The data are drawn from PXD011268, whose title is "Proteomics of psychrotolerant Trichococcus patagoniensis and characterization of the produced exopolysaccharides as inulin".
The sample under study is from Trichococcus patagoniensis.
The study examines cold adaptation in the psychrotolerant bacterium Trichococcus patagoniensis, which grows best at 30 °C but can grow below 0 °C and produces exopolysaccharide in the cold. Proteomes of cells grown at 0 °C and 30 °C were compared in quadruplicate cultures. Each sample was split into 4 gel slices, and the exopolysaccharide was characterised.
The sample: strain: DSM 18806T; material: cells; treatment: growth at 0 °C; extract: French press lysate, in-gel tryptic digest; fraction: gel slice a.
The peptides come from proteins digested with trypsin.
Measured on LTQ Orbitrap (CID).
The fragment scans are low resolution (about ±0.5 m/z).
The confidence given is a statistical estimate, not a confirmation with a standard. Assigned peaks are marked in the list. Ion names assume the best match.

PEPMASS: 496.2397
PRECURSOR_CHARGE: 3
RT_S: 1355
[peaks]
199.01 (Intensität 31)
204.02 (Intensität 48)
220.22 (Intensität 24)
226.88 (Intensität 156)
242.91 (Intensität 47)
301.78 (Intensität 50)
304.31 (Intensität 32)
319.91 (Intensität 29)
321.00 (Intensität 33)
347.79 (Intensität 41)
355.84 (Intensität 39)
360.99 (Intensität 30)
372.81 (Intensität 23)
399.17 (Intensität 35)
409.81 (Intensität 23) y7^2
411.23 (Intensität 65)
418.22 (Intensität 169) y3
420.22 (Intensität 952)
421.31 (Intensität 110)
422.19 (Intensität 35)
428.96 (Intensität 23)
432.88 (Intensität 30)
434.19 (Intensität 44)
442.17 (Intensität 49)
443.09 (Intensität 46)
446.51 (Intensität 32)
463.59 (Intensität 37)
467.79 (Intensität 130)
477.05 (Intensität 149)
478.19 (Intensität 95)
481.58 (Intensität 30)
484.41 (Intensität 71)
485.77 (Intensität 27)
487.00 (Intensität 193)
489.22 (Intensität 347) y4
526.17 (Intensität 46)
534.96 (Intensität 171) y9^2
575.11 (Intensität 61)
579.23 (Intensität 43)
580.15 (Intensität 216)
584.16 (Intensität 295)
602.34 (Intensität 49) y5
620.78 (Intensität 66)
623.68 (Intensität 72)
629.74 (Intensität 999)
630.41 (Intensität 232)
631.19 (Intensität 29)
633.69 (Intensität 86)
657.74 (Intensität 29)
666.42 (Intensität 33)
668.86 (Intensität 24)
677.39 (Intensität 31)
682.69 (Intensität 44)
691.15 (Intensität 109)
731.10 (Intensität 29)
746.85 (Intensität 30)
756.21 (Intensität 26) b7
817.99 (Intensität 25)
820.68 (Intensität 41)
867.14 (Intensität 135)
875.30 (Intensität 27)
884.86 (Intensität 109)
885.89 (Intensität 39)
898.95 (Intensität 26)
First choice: DGM(+15.99)VHISELANER
Reliability: almost certain
Other contenders: none in contention
Formula: C60H99N19O23S
Monoisotopic mass: 1485.6882 Da
Mass error: +6.1 ppm
Explained intensity: 12%
Backbone bonds with an ion: 6 of 12
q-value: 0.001
Precursor neutral mass: 1485.697 Da